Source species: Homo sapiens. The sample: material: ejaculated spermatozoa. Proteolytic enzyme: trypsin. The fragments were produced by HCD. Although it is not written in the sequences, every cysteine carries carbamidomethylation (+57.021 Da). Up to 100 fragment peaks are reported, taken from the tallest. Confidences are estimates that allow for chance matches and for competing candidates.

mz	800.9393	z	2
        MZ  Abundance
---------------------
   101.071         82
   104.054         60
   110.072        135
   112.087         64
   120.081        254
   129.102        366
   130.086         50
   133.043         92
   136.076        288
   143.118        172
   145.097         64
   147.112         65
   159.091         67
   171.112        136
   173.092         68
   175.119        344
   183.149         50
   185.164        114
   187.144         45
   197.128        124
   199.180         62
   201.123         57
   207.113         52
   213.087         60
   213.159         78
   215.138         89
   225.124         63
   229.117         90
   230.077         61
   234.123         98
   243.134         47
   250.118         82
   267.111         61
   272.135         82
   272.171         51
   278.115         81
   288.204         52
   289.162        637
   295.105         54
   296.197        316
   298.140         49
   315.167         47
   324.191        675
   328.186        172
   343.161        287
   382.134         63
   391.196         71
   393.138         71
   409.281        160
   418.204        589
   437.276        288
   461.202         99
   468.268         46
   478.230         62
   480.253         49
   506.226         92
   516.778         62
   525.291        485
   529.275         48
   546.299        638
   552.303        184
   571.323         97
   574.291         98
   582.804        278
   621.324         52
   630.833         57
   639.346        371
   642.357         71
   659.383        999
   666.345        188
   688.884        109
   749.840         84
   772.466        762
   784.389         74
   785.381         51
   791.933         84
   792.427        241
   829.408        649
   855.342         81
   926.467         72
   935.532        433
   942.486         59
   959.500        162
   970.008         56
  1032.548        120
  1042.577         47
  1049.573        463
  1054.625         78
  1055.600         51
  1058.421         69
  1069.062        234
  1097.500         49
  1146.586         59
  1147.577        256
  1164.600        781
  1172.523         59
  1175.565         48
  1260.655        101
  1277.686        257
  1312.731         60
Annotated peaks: y1 = 175.119 | y2 = 289.162 | y3 = 418.204 | y4 = 546.299 | y5 = 659.383 | y6 = 772.466 | y7 = 935.532 | y7^2+ = 468.268 | y8 = 1049.573 | y8^2+ = 525.291 | y9 = 1164.600 | y9^2+ = 582.804 | y10 = 1277.686 | y10^2+ = 639.346 | y11^2+ = 688.884 | b2 = 225.124 | b3 = 324.191 | b4 = 437.276 | b5 = 552.303 | b6 = 666.345 | b7 = 829.408 | b8 = 942.486 | y2-17 = 272.135 | y4-17 = 529.275 | y5-17 = 642.357 | y8-17 = 1032.548 | y8-17^2+ = 516.778 | y9-18 = 1146.586 | y9-17 = 1147.577 | y9-17^2+ = 574.291 | y10-17 = 1260.655 | y10-17^2+ = 630.833 | b2-18 = 207.113 | a2 = 197.128 | a3 = 296.197 | a4 = 409.281 | p-18^2+ = 791.933 | p-17^2+ = 792.427 | int(LV-28) = 185.164 | int(LD-28) = 201.123 | int(LV) = 213.159 | int(LD) = 229.117 | int(DN) = 230.077 | int(NY-28) = 250.118 | int(NY) = 278.115 | int(VLD) = 328.186 | int(LDN) = 343.161 | int(NYI) = 391.196 | int(DNY) = 393.138 | int(LDNY) = 506.226 | Q immonium = 101.071 | R-17 immonium = 112.087 | Y immonium = 136.076
Candidate sequences:
  (pyro)-QLVLDNYILKENR, probability 99%
Formula: C72H117N19O22
Precursor mass error: +1.2 ppm
Protein: Coiled-coil domain-containing protein 63 (CCDC63, Q8NA47)
Protein positions: 527-539
Protein's organism: Homo sapiens
Residues the ladder does not order: Q1-L2